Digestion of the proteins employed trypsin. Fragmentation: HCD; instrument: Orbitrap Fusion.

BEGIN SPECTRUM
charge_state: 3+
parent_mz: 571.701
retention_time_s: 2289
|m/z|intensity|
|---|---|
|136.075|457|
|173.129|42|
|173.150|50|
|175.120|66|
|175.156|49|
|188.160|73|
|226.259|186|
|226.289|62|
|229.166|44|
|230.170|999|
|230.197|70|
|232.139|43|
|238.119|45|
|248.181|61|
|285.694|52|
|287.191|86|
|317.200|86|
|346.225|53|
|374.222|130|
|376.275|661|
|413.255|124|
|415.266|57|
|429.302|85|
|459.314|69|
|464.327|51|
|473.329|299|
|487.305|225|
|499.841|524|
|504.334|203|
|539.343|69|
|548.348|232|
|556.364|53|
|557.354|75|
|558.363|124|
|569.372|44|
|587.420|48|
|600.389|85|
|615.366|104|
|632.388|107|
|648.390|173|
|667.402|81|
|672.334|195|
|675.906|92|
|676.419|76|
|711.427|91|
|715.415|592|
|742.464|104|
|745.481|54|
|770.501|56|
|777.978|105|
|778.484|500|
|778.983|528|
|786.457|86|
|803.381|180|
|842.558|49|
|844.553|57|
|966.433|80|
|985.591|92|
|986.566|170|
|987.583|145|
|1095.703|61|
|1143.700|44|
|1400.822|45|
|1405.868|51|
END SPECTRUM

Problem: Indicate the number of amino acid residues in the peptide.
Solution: 10 residues.

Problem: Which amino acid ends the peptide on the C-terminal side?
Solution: K, that is, lysine.

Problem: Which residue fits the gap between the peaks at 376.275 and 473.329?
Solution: Here the gap is 97.054, a match for proline (P) with its residue mass of 97.053.

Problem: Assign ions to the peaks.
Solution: y1 at 376.275, y2 at 473.329, y3^2 at 285.694, y4^2 at 464.327, y5^2 at 499.841, y6^2 at 557.354, b1 at 287.191, b2 at 374.222, b3 at 487.305, b4 at 600.389, b5 at 715.415, b6 at 786.457, b7 at 1143.700, y6-H2O at 1095.703, y6-H2O^2 at 548.348, a2 at 346.225, a3 at 459.314, cleaved tag at 230.170

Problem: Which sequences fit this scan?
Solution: (+229.16)-GSILDAK(+229.16)PPK(+229.16) - 0.99